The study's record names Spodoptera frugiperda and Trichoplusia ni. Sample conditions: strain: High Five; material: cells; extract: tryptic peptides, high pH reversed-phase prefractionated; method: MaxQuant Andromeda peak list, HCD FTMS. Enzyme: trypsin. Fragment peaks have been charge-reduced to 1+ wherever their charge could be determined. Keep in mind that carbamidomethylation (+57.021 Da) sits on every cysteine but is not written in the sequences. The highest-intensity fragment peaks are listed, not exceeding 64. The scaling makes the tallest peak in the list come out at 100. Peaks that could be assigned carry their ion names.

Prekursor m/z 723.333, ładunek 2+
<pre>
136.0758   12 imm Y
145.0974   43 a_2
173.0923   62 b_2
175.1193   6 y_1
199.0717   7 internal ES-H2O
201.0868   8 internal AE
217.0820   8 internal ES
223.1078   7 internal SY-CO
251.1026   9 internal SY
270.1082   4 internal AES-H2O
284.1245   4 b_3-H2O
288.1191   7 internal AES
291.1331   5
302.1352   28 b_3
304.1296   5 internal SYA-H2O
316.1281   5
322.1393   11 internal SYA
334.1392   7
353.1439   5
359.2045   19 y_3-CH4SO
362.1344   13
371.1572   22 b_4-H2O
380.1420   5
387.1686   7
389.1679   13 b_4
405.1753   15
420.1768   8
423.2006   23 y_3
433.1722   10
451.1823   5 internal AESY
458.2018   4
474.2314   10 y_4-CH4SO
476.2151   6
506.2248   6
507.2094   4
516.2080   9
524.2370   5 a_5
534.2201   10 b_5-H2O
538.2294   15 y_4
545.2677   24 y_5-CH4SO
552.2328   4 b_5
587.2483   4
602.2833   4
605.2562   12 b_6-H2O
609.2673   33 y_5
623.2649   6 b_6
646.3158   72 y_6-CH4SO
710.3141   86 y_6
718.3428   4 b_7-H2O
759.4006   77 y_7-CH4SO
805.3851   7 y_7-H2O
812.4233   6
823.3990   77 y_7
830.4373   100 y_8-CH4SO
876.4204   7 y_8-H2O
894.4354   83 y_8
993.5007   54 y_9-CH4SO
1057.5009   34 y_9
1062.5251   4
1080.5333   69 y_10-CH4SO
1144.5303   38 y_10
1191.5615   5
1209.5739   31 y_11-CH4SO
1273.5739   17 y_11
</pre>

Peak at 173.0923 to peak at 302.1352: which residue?
They sit 129.0429 apart, and that matches glutamate (E) (residue mass 129.0426).

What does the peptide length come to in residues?
Peptide length = 13 residues.

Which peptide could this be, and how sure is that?
TAESYALTADTM[Oxidation]R
How sure: high

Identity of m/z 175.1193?
The signal at m/z 175.1193 corresponds to y_1, namely the last residue (R), charge 1+.

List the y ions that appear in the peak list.
y1, y3, y4, y5, y6, y7, y8, y9, y10 and y11.

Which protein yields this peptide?
SFRICE_016488 (SFRICE_016488, A0A2H1VVL6, Spodoptera frugiperda), residues 230 to 242 (shared; other genes: 2).